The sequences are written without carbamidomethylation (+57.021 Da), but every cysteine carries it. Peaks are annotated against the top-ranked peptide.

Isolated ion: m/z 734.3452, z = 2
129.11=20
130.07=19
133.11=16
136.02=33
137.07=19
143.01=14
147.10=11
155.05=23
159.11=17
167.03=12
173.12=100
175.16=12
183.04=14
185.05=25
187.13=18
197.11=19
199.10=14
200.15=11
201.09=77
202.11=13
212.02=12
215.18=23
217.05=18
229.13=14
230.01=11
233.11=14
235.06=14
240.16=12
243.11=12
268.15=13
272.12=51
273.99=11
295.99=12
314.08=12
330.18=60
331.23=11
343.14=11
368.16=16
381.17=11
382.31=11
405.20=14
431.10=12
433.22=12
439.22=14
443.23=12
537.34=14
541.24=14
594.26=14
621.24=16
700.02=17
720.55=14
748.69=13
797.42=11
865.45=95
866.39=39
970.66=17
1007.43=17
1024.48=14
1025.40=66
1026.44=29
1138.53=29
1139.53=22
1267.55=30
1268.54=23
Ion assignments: 185.05: y1 +R(+10.01); 272.12: y2 +S; 621.24: y5 +SFD; 865.45: y7 +PF; 433.22: y7^2; 1025.40: y8 +C; 1138.53: y9 +I; 1267.55: y10 +E; 201.09: b2 +TV; 330.18: b3 +E; 443.23: b4 +I; 167.03: y1-18; 1007.43: y8-18; 183.04: b2-18; 173.12: a2; 866.39: y7 13C; 1026.44: y8 13C; 1139.53: y9 13C; 1268.54: y10 13C
What it could be:
* TVEICPFSFDSR(+10.01): very strong
Modifications: a heavy SILAC label on R12
Molecular formula: C58[13C]6H96N12[15N]4O21S
Error: +1.3 ppm
Taxon: Homo sapiens
Precursor neutral mass: 1466.676 Da

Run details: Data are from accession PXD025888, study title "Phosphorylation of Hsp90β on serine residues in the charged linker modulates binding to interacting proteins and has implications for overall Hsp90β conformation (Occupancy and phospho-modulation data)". The sample is from Homo sapiens. Mass spectrometer: Orbitrap Fusion. Fragment tolerance: 0.5 m/z.